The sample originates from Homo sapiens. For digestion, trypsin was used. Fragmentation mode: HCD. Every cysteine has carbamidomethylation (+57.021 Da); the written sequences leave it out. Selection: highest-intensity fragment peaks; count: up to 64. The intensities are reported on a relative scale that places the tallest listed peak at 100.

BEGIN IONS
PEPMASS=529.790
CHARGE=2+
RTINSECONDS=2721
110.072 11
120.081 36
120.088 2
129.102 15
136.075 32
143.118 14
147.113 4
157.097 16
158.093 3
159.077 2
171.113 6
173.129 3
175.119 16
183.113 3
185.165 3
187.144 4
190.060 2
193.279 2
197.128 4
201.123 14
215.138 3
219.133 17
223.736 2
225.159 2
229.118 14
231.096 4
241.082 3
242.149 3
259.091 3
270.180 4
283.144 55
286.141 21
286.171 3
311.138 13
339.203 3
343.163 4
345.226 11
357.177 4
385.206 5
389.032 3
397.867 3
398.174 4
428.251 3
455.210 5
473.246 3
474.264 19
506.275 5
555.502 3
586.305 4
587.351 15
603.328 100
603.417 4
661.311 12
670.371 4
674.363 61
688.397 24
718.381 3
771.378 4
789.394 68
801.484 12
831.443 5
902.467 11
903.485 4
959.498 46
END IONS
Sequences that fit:
  VGLN(deam)APSMLR, 0.90
Explained intensity: 55%
Bond coverage: 8 of 9
Protein: DDB1- and CUL4-associated factor 4-like protein 2 (DCAF4L2, Q8NA75)
Protein positions: 21-30
Stretches of unproven order: S7-M8
Fragment assignments: a2 (129.10), internal GL-CO (143.12), b2 (157.10), y1-NH3 (158.09), internal GL (171.11), y1 (175.12), internal LN(deam)-CO (201.12), internal LN(deam) (229.12), b3 (270.18), internal GLN(deam) (286.14), internal GLN(deam)A (357.18), b4 (385.21), y4 (506.28), y5-NH3 (586.31), y5 (603.33), y6 (674.36), b8 (771.38), y7 (789.39), y8 (902.47), y9 (959.50)